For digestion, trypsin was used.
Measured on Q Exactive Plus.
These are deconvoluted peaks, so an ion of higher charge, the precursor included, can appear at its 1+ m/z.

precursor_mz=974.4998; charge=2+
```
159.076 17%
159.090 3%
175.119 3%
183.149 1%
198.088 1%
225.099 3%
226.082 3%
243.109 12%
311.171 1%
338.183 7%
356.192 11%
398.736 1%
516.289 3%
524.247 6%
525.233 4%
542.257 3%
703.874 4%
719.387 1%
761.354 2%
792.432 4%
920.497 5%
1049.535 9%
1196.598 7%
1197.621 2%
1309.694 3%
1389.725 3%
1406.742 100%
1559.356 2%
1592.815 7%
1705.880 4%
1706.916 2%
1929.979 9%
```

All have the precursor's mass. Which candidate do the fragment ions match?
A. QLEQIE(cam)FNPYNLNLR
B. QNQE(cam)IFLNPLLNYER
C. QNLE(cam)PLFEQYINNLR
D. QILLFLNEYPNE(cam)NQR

Option: C; peptide: QNLE(cam)PLFEQYINNLR. Count of matched b and y ions: 2 for A, 3 for B, 14 for C and 1 for D.

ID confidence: 90%
Fragment ions: 175.119 (y1+); 225.099 (b2-H2O+); 226.082 (b2-NH3+); 243.109 (b2+); 338.183 (b3-H2O+); 356.192 (b3+); 516.289 (y4+); 524.247 (b4-H2O+); 525.233 (b4-NH3+); 542.257 (b4+); 703.874 (y11++); 792.432 (y6+); 920.497 (y7+); 1049.535 (y8+); 1196.598 (y9+); 1309.694 (y10+); 1389.725 (y11-NH3+); 1406.742 (y11+); 1592.815 (y12+); 1705.880 (y13+)